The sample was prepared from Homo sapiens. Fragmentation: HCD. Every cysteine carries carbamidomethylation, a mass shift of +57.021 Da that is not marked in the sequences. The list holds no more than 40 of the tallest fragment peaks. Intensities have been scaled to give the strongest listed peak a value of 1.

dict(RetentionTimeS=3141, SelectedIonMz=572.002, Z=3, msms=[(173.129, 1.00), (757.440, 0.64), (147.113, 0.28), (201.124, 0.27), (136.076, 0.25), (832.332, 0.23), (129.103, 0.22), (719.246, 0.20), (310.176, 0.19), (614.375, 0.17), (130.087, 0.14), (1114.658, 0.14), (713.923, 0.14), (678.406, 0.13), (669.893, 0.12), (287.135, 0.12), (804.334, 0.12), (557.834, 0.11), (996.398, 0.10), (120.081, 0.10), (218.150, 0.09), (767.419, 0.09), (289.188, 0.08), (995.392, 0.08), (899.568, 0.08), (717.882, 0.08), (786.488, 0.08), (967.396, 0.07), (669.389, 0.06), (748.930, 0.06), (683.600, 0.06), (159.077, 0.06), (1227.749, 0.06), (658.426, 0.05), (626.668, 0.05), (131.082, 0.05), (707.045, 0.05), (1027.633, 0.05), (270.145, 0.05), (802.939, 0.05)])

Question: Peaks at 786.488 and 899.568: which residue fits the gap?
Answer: Here the gap is 113.080, a match for leucine or isoleucine (L/I) with its residue mass of 113.084.

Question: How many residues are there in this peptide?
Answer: It contains 16 residues.

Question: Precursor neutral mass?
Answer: 1712.984 Da, which is the difference m/z − 1.00728 multiplied by 3.

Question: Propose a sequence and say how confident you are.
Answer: SLSAQLSQLQKQLAAK [very strong, 99%]

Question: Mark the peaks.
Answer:
y1	147.113
y2	218.150
y3	289.188
y6	658.426
y7	786.488
y8	899.568
y9	1027.633
y10	1114.658
y10(2+)	557.834
y11	1227.749
y11(2+)	614.375
y12(2+)	678.406
y13(2+)	713.923
y14(2+)	757.440
b2	201.124
b14(2+)	748.930
y1-18	129.103
y1-17	130.087
y12-17(2+)	669.893
b3-18	270.145
a2	173.129
internal SA-28	131.082
internal SA	159.077
internal SAQ	287.135